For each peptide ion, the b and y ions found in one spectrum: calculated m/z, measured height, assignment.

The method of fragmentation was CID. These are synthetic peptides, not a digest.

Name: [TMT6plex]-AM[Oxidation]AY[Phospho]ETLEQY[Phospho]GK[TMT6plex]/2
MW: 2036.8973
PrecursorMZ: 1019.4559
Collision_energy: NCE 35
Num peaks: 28
301.207 270 b1
376.276 609 y1
433.297 519 y2
448.243 190 b2
519.280 150 b3
523.760 20 y6++
574.284 70 y7++
638.805 10 y8++
676.327 579 y3
760.320 60 y9++
762.310 470 b4
795.838 110 y10++
804.385 210 y4
869.356 120 y11++
891.352 849 b5
933.428 480 y5
992.400 999 b6
1046.512 569 y6
1105.484 509 b7
1147.560 699 y7
1234.526 879 b8
1276.602 140 y8
1362.585 290 b9
1519.632 210 y9
1590.669 370 y10
1605.615 270 b10
1662.636 280 b11
1737.705 170 y11

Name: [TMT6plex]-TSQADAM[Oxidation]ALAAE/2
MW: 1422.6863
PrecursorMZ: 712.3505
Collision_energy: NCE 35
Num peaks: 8
290.135 285 y3
403.219 143 y4
474.256 143 y5
803.410 285 b6
950.445 428 b7
1021.482 713 b8
1134.566 999 b9
1205.603 285 b10

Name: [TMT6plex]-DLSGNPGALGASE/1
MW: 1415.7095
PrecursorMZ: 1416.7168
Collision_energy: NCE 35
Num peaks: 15
458.281 60 b2
476.235 10 y5
545.313 80 b3
602.335 80 b4
701.346 250 y8
716.378 999 b5
813.430 100 b6
815.389 10 y9
870.452 270 b7
941.489 799 b8
1054.573 769 b9
1072.527 30 y12
1111.594 350 b10
1182.632 480 b11
1269.664 280 b12

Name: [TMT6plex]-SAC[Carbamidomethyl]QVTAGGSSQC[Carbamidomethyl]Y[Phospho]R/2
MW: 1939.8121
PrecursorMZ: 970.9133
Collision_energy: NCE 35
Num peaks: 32
317.202 120 b1
388.239 140 b2
418.149 40 y2
497.676 30 y8++
533.195 10 y9++
548.270 180 b3
578.179 120 y3
583.718 20 y10++
633.253 10 y11++
676.329 629 b4
697.282 10 y12++
775.397 999 b5
777.297 20 y13++
793.270 200 y5
812.816 20 y14++
876.445 759 b6
880.302 220 y6
937.323 380 y7
947.482 759 b7
994.345 719 y8
1004.503 280 b8
1061.525 210 b9
1065.382 480 y9
1148.557 340 b10
1166.430 819 y10
1235.589 110 b11
1265.498 270 y11
1363.647 160 b12
1523.678 50 b13
1553.587 70 y13
1624.624 130 y14
1766.708 90 b14

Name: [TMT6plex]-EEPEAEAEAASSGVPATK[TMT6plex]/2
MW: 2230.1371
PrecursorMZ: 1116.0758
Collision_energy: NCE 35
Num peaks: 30
359.213 50 b1
376.276 70 y1
477.323 90 y2
488.255 260 b2
548.361 20 y3
585.308 20 b3
645.413 999 y4
714.351 160 b4
744.482 50 y5
785.388 90 b5
801.503 160 y6
888.535 140 y7
914.430 240 b6
975.567 220 y8
985.468 150 b7
1046.604 120 y9
1185.547 190 b9
1246.684 70 y11
1256.584 220 b10
1317.721 130 y12
1343.616 60 b11
1430.648 40 b12
1446.764 50 y13
1487.670 120 b13
1517.801 80 y14
1586.738 500 b14
1743.896 170 y16
1754.828 20 b16
1855.876 20 b17
1872.939 20 y17

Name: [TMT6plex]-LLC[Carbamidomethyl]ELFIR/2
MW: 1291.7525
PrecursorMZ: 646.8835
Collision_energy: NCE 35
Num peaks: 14
288.203 30 y2
343.254 370 b1
419.218 20 y6++
435.271 70 y3
456.338 240 b2
548.355 899 y4
616.369 150 b3
677.398 100 y5
745.412 999 b4
837.429 430 y6
858.496 739 b5
950.513 739 y7
1005.564 899 b6
1118.648 440 b7

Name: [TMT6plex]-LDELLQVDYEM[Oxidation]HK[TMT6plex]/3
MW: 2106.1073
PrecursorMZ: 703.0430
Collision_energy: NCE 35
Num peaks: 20
257.171 100 y2++
330.689 200 y3++
343.254 200 b1
376.276 899 y1
458.281 400 b2
476.742 999 y5++
513.335 699 y2
534.255 599 y6++
587.324 500 b3
660.370 500 y3
789.413 200 y4
813.492 300 b5
825.424 200 y11++
866.427 300 b12++
941.551 400 b6
952.476 100 y5
1040.619 200 b7
1067.503 200 y6
1155.646 599 b8
1447.752 100 b10

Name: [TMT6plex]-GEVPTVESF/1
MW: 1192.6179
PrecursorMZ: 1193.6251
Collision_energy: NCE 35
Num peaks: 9
416.234 569 b2
515.303 949 b3
612.355 60 b4
679.330 170 y6
713.403 350 b5
778.398 40 y7
812.472 569 b6
941.514 999 b7
1028.546 400 b8

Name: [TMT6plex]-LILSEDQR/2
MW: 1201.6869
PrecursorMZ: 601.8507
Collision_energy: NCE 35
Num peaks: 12
303.178 699 y2
343.254 50 b1
418.204 30 y3
456.338 60 b2
569.422 60 b3
634.279 20 y5
656.454 20 b4
747.363 40 y6
785.497 60 b5
860.447 50 y7
900.524 999 b6
1028.583 20 b7

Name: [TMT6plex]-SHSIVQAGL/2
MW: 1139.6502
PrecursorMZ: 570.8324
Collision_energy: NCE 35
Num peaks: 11
189.123 10 y2
260.160 20 y3
441.256 999 b6++
454.261 60 b2
476.774 949 b7++
487.287 60 y5
505.285 699 b8++
541.293 50 b3
654.377 230 b4
753.446 360 b5
881.504 80 b6

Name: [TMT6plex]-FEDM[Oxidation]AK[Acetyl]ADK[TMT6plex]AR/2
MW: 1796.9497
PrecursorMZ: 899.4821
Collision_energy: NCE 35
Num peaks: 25
377.239 60 b1
506.281 130 b2
515.814 10 y7++
589.332 120 y8++
598.279 60 b8++
603.414 999 y3
621.308 749 b3
646.845 50 y9++
711.366 20 y10++
718.441 80 y4
768.344 30 b4
776.908 20 b9++
789.478 350 y5
812.426 60 b10++
839.381 30 b5
959.584 70 y6
1009.486 50 b6
1030.621 70 y7
1080.523 30 b7
1177.656 310 y8
1195.550 490 b8
1292.683 60 y9
1421.726 40 y10
1552.808 10 b9
1623.845 40 b10

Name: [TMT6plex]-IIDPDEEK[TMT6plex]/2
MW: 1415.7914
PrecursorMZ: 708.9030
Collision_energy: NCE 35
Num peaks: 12
343.254 110 b1
376.276 70 y1
456.338 80 b2
505.318 60 y2
571.365 999 b3
634.361 250 y3
783.445 160 b5
846.441 959 y5
912.488 40 b6
961.468 80 y6
1041.530 40 b7
1074.552 120 y7

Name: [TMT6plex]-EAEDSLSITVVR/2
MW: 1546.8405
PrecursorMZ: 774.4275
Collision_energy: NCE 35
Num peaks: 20
274.187 10 y2
359.213 140 b1
373.256 20 y3
430.250 90 b2
437.771 10 y8++
474.303 30 y4
559.292 180 b3
587.388 50 y5
674.420 999 y6
761.352 70 b5
787.504 40 y7
874.536 999 y8
961.468 110 b7
989.563 190 y9
1074.552 50 b8
1118.605 110 y10
1175.599 70 b9
1189.642 250 y11
1274.668 40 b10
1373.736 130 b11